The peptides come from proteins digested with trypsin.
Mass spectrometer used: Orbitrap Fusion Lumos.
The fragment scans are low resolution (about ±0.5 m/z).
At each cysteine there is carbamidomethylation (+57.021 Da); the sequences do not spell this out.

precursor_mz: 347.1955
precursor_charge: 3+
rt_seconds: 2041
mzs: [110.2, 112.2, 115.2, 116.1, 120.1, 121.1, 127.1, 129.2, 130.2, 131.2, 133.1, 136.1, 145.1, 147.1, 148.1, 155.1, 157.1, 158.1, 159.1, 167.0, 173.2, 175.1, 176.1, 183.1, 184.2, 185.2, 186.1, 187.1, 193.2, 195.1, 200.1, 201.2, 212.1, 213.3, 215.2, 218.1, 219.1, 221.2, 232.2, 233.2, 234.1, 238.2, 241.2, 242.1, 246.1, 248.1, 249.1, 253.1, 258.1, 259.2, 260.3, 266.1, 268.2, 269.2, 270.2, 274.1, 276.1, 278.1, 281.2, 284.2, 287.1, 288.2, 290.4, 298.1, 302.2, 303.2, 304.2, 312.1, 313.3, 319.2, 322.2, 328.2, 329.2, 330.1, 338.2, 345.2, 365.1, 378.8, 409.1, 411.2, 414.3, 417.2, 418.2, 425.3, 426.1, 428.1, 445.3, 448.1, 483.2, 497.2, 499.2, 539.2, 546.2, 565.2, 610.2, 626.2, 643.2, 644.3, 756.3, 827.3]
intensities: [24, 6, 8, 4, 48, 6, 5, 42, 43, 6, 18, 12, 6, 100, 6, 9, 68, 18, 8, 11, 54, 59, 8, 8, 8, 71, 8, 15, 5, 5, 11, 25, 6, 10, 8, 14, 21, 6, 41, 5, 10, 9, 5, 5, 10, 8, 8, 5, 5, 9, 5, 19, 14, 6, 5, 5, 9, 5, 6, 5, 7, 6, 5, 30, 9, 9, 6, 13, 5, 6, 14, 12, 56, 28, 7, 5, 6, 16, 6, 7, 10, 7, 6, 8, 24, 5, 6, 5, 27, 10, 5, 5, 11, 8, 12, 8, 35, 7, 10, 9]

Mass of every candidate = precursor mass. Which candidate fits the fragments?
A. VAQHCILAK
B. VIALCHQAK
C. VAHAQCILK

B
Number of matched b and y ions: 3 for A, 13 for B and 6 for C.

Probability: 99%
Marked peaks: 147.1 (y1) | 218.1 (y2) | 483.2 (y4) | 242.1 (y4++) | 643.2 (y5) | 322.2 (y5++) | 756.3 (y6) | 378.8 (y6++) | 827.3 (y7) | 414.3 (y7++) | 213.3 (b2) | 284.2 (b3) | 129.2 (y1-H2O) | 200.1 (y2-H2O) | 201.2 (y2-NH3) | 328.2 (y3-H2O) | 195.1 (b2-H2O) | 266.1 (b3-H2O) | 185.2 (a2) | 110.2 (imm H) | 644.3 (y5 M+1)